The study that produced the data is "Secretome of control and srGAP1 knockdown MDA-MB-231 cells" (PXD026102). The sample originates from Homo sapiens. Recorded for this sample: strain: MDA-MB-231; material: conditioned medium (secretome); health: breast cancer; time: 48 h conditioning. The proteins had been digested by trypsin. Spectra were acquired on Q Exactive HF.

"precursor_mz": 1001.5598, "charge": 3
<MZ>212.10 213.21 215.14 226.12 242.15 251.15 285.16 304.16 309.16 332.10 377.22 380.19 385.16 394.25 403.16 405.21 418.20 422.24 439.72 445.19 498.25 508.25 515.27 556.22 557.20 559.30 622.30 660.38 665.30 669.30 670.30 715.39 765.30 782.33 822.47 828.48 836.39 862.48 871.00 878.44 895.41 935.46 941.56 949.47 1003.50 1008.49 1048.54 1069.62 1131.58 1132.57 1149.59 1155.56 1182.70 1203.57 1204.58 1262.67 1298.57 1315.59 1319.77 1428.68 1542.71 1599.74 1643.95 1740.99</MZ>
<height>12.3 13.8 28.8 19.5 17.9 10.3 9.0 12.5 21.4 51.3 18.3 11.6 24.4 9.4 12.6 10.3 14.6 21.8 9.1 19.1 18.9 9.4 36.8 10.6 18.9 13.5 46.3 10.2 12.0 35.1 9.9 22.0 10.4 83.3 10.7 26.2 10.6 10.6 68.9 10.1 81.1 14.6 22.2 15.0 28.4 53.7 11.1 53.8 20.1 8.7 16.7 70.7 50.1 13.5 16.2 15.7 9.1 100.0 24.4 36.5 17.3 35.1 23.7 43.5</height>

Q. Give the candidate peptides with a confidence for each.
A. LPGPQQQEAVTLPPNLHLQILSIPGWR
Est. probability: 0.99
Other possibilities: none close

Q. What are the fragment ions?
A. 515.27 = y4, 715.39 = y6, 828.48 = y7, 941.56 = y8, 1069.62 = y9, 1182.70 = y10, 1319.77 = y11, 660.38 = y11^2, 1643.95 = y14, 822.47 = y14^2, 1740.99 = y15, 871.00 = y15^2, 878.44 = b8, 949.47 = b9, 1048.54 = b10, 1149.59 = b11, 1262.67 = b12, 498.25 = y4-NH3, 862.48 = y15-NH3^2, 1131.58 = b11-H2O, 1132.57 = b11-NH3, 309.16 = int. PPN, 380.19 = int. PGPQ, 422.24 = int. LPPN, 508.25 = int. PGPQQ, 559.30 = int. PPNLH

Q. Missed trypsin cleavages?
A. No missed sites.

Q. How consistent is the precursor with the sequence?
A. Computed m/z 1001.5573, giving +2.5 ppm error.